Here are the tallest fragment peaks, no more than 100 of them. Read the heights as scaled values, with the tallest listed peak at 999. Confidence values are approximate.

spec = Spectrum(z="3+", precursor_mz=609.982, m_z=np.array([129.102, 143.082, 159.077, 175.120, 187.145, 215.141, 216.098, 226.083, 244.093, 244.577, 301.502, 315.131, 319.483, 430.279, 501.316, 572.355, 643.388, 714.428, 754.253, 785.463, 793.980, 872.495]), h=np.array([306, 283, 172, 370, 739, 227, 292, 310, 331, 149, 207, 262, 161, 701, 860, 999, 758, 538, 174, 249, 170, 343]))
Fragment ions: 143.082 is int. AA | 159.077 is int. AS | 175.120 is y1 | 216.098 is a2 | 226.083 is b2-H2O | 244.093 is b2 | 315.131 is b3 | 430.279 is y4 | 501.316 is y5 | 572.355 is y6 | 643.388 is y7 | 714.428 is y8 | 785.463 is y9 | 872.495 is y10
Proposed sequence: NEAQQASNLSAAAAAAALR
Conf.: 99%
Other contenders: nothing close
Formula: C74H126N26O28; Calculated mass: 1826.9235 Da; Intensity explained: 75%; Cleavages seen: 10 of 18; Protein's organism: Sordaria macrospora; Precursor neutral mass: 1826.924 Da; Residues whose order the peaks leave open: N1-E2, Q4-L9, A16-L18

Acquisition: The sample was obtained from Sordaria macrospora. Sample conditions: material: mycelium, biotin affinity-enriched proteins; medium: Biomalt maize medium. Proteins were proteolysed with trypsin. Mass spectrometer used: Q Exactive HF. Note that fragments of known charge are reported as if singly charged.